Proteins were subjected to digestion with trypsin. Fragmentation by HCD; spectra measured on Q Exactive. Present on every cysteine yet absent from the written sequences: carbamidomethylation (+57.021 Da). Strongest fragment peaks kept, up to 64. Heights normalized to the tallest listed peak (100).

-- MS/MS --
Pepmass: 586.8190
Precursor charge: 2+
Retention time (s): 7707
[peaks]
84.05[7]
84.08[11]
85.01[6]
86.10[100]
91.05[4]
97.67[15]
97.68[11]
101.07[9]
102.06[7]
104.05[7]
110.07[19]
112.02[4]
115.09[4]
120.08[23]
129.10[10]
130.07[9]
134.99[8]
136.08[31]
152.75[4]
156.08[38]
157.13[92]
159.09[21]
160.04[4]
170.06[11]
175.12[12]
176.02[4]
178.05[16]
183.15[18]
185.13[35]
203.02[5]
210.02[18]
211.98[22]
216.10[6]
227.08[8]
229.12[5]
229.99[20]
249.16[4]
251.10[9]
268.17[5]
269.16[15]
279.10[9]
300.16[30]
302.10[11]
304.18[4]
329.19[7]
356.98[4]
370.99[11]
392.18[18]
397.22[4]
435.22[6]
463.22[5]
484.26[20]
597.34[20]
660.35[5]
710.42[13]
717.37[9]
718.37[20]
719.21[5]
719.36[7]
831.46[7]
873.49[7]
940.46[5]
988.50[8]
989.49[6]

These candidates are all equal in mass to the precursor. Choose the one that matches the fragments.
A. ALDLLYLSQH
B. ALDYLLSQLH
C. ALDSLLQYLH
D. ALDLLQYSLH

B - ALDYLLSQLH. The number of matched b and y ions is 6 for A, 11 for B, 6 for C and 6 for D.

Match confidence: 0.99
Fragment assignments: 156.08 y1 +H | 269.16 y2 +L | 397.22 y3 +Q | 484.26 y4 +S | 597.34 y5 +L | 710.42 y6 +L | 873.49 y7 +Y | 988.50 y8 +D | 185.13 b2 +AL | 300.16 b3 +D | 463.22 b4 +Y | 157.13 a2 | 435.22 a4 | 216.10 int(SQ) | 229.12 int(LD) | 251.10 int(DY-28) | 279.10 int(DY) | 329.19 int(LSQ) | 392.18 int(LDY) | 84.05 imm. Q-17 | 86.10 imm. L/I | 101.07 imm. Q | 110.07 imm. H | 136.08 imm. Y